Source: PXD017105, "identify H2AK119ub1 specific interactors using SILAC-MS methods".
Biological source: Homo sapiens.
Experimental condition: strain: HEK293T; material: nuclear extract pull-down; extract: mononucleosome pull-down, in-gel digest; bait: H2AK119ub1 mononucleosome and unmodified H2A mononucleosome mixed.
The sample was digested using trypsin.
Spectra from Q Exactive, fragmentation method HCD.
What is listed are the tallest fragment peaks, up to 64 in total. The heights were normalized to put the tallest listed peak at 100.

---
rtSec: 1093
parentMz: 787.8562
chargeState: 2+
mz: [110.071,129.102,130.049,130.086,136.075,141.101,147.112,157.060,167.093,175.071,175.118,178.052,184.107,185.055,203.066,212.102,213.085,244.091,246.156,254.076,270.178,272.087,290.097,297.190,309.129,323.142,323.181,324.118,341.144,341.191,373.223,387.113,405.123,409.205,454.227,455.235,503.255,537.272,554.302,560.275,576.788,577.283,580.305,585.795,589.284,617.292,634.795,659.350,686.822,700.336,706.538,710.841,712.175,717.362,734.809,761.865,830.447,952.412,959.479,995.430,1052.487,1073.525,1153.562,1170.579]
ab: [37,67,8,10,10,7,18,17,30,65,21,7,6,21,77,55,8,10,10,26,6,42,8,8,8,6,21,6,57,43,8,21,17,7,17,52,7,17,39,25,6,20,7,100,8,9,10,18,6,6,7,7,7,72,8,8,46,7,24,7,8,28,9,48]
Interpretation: DSSDPNELYVNH(cam)K
Conf.: 90%
Mods: carbamidomethylation on H12
Theoretical neutral mass: 1573.7009 Da
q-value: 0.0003
Protein match: DNA-directed RNA polymerases I and III subunit RPAC1 (POLR1C, O15160)
Position in protein: 155-167
Observed mass: 1573.698 Da
Peak annotations: 585.795 is y9²⁺, 203.066 is b2, 717.362 is y5, 129.102 is y1-H2O, 175.071 is a2, 341.144 is internal PNE, 212.102 is internal PN, 455.235 is y3, 1170.579 is y9, 830.447 is y6, 341.191 is y2, 272.087 is b3-H2O, 554.302 is y4, 110.071 is imm. H, 1073.525 is y8, 959.479 is y7, 387.113 is b4-H2O, 323.181 is y2-H2O, 185.055 is b2-H2O, 577.283 is y9-NH3²⁺, 147.112 is y1, 454.227 is internal PNEL, 537.272 is y8²⁺, 405.123 is b4, 244.091 is internal NE, 136.075 is imm. Y, 130.086 is y1-NH3, 634.795 is y10-NH3²⁺, 1153.562 is y9-NH3, 617.292 is internal PNELY, 309.129 is internal NH(cam), 213.085 is internal DP, 290.097 is b3, 700.336 is y5-NH3, 576.788 is y9-H2O²⁺, 686.822 is y11²⁺, 184.107 is internal PN-CO